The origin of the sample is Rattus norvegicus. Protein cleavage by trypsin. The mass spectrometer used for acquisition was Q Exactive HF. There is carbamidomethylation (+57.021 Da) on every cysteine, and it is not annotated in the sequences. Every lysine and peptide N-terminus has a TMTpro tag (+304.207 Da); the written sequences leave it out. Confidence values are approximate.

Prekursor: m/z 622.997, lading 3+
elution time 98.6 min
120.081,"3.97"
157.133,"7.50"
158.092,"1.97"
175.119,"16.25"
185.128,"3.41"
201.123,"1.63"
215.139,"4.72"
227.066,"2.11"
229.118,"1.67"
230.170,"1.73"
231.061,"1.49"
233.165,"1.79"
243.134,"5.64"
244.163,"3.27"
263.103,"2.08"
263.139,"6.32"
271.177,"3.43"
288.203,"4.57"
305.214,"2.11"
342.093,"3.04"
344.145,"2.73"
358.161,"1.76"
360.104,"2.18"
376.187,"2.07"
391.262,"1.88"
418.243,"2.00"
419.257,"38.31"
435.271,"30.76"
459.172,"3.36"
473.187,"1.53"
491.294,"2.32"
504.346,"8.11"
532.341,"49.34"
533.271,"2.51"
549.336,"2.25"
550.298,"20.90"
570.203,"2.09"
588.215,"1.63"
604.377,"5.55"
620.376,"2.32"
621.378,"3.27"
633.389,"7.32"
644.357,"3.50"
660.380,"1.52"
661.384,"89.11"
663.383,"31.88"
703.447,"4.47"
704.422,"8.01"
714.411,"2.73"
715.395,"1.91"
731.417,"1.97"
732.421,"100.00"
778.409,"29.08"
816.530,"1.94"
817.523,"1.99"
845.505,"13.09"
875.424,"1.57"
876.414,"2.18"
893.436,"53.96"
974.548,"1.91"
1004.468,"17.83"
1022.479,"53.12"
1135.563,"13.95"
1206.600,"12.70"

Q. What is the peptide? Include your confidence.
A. NLEALEDDLDFLR
Posterior probability: 0.99
Other contenders: none

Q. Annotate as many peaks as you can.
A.
120.08,imm(F)
157.13,int AL-CO
158.09,y1-NH3
175.12,y1
185.13,int AL
201.12,int DL-CO
215.14,int LE-CO
229.12,int DL
231.06,int DD
243.13,int LE
263.10,int DF
271.18,y2-NH3
288.20,y2
305.21,intact tag
342.09,int EDD-H2O
344.15,int DDL
358.16,int LED
360.10,int EDD
376.19,int LDF
391.26,a1
418.24,y3-NH3
419.26,b1
435.27,y3
459.17,int DDLD
473.19,int LEDD
504.35,a2
532.34,b2
533.27,y4-NH3
550.30,y4
633.39,a3
644.36,b3-NH3
661.38,b3
663.38,y5
704.42,a4
714.41,b4-H2O
715.40,b4-NH3
732.42,b4
778.41,y6
845.51,b5
875.42,y7-H2O
876.41,y7-NH3
893.44,y7
974.55,b6
1004.47,y8-H2O
1022.48,y8
1135.56,y9
1206.60,y10